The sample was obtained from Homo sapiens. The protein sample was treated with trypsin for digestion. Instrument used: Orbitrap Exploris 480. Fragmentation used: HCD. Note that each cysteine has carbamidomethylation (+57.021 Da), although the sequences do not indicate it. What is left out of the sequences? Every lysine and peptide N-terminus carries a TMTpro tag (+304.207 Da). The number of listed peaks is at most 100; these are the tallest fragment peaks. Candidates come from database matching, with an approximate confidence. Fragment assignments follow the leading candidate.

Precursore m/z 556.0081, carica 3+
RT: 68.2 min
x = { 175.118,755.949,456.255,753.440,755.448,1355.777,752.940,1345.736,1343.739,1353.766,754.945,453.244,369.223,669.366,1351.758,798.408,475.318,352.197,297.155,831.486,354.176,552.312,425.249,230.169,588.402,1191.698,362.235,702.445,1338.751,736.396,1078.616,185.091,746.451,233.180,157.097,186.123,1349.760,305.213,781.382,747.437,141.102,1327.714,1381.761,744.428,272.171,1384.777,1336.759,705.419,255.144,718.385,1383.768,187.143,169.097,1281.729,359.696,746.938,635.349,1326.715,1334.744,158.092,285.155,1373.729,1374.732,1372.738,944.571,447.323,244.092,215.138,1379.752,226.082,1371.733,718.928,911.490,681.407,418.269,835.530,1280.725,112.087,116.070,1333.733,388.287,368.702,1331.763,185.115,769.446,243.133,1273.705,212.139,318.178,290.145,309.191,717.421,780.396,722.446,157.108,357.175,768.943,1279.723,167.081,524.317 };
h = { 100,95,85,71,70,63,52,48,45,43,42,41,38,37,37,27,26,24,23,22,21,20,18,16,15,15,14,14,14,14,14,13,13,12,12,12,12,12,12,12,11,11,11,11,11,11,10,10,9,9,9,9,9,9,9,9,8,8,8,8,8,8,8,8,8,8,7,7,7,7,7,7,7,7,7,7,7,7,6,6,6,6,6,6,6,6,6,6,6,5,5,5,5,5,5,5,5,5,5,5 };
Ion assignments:
y(1)	175.118
y(2)	290.145
y(3)	722.446
y(4)	835.530
y(4)^2+	418.269
y(6)	1078.616
y(7)	1191.698
b(1)	362.235
b(2)	475.318
b(3)	588.402
b(4)	702.445
b(5)	831.486
b(6)	944.571
b(8)^2+	746.451
y(1)-18	157.108
y(1)-17	158.092
y(3)-17	705.419
a(2)	447.323
immonium R-17	112.087
cleaved tag	305.213
Top candidate: GILNEIKDR
Reliability: 0.99
Modifications: only the fixed ones; Elemental formula: C61[13C]14H130N16[15N]4O21; Theoretical neutral mass: 1665.0070 Da; Intensity explained: 18%; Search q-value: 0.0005; Organism: Homo sapiens; Observed mass: 1665.002 Da